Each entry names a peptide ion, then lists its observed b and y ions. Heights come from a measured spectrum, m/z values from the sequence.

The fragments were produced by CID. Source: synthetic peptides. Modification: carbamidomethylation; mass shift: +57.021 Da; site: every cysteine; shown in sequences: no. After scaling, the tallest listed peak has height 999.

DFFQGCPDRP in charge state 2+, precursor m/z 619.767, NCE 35
263.10	152	b2
272.17	83	y2
351.16	6	y6 2+
387.20	25	y3
410.17	183	b3
415.18	41	y7 2+
484.25	945	y4
488.72	744	y8 2+
538.23	171	b4
562.23	999	b9 2+
562.25	999	y9 2+
595.25	160	b5
644.28	203	y5
701.30	794	y6
755.28	541	b6
829.36	323	y7
852.33	25	b7
967.36	76	b8
976.43	136	y8
1123.46	430	b9
1123.50	430	y9

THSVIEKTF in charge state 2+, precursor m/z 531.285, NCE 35
166.09	73	y1
213.11	5	b4 2+
239.11	746	b2
267.13	288	y2
319.18	1	y5 2+
326.15	136	b3
334.17	13	b6 2+
368.72	4	y6 2+
395.23	118	y3
398.22	56	b7 2+
412.23	10	y7 2+
425.21	126	b4
448.75	539	b8 2+
480.76	144	y8 2+
524.27	26	y4
538.30	120	b5
637.36	201	y5
667.34	219	b6
736.42	247	y6
795.44	511	b7
823.46	999	y7
896.48	38	b8
960.51	1	y8

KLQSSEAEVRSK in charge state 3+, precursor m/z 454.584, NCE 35
147.11	22	y1
229.14	4	b4 2+
234.14	17	y2
242.19	39	b2
245.16	131	y4 2+
272.66	7	b5 2+
309.68	41	y5 2+
337.18	15	b6 2+
345.20	356	y6 2+
370.24	24	b3
372.70	46	b7 2+
390.25	88	y3
409.72	53	y7 2+
437.22	83	b8 2+
457.28	3	b4
489.31	253	y4
496.75	155	y9 2+
544.31	82	b5
560.78	384	y10 2+
564.80	44	b10 2+
608.32	118	b11 2+
617.33	999	y11 2+
618.36	294	y5
673.35	134	b6
689.39	94	y6
744.39	76	b7
818.44	8	y7
873.43	38	b8
905.47	7	y8
972.50	1	b9
992.50	25	y9

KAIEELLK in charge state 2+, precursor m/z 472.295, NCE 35
147.11	54	y1
200.14	35	b2
251.67	1	y4 2+
260.20	31	y2
313.22	16	b3
342.70	5	b6 2+
372.73	15	y6 2+
373.28	99	y3
408.25	1	y7 2+
442.27	37	b4
502.32	90	y4
571.31	59	b5
631.37	135	y5
684.39	87	b6
744.45	495	y6
797.48	247	b7
815.49	999	y7

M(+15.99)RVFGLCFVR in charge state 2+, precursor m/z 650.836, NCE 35
274.19	61	y2
304.14	76	b2
304.15	76	b5 2+
376.20	53	y6 2+
403.21	179	b3
421.26	200	y3
499.27	91	y8 2+
514.25	194	b8 2+
550.28	345	b4
563.78	162	b9 2+
577.32	298	y9 2+
581.29	381	y4
607.30	675	b5
694.37	160	y5
720.39	206	b6
751.39	601	y6
880.42	242	b7
898.46	912	y7
997.53	999	y8
1027.49	270	b8
1126.55	732	b9
1153.63	72	y9

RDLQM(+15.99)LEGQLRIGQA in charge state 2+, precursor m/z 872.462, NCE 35
272.14	75	b2
275.14	2	y3
385.22	21	b3
388.22	15	y4
393.24	1	y7 2+
480.23	3	b8 2+
486.27	3	y9 2+
513.28	63	b4
544.26	40	b9 2+
544.32	40	y5
600.81	15	b10 2+
616.33	3	y11 2+
657.40	51	y6
660.31	31	b5
678.86	118	b11 2+
680.36	13	y12 2+
735.40	31	b12 2+
736.90	17	y13 2+
763.91	41	b13 2+
773.40	93	b6
785.46	38	y7
794.41	3	y14 2+
827.94	93	b14 2+
842.48	999	y8
902.44	264	b7
959.46	18	b8
971.53	43	y9
1084.61	64	y10
1087.52	33	b9
1200.60	37	b10
1231.65	11	y11
1356.71	7	b11
1359.70	12	y12
1469.79	5	b12
1472.79	139	y13
1526.81	2	b13
1587.82	15	y14
1654.87	1	b14

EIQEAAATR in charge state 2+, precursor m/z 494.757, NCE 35
175.12	71	y1
243.13	71	b2
245.14	1	y5 2+
276.17	392	y2
309.66	1	y6 2+
347.20	999	y3
371.19	60	b3
373.69	445	y7 2+
418.24	850	y4
430.24	7	y8 2+
489.28	398	y5
500.24	4	b4
571.27	85	b5
618.32	530	y6
642.31	102	b6
713.35	55	b7
746.38	321	y7
814.39	20	b8
859.46	3	y8

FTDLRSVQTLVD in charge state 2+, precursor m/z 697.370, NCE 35
233.11	57	y2
249.12	6	b2
346.20	19	y3
364.15	14	b3
410.22	5	b7 2+
447.24	37	y4
459.26	5	y8 2+
474.25	9	b8 2+
477.23	7	b4
515.80	50	y9 2+
524.77	45	b9 2+
575.30	58	y5
581.32	389	b10 2+
630.85	999	b11 2+
633.34	61	b5
674.37	41	y6
720.37	10	b6
761.40	11	y7
819.44	61	b7
917.51	19	y8
947.49	136	b8
1030.59	15	y9
1048.54	62	b9
1145.62	18	y10
1161.63	218	b10
1246.66	1	y11
1260.69	2	b11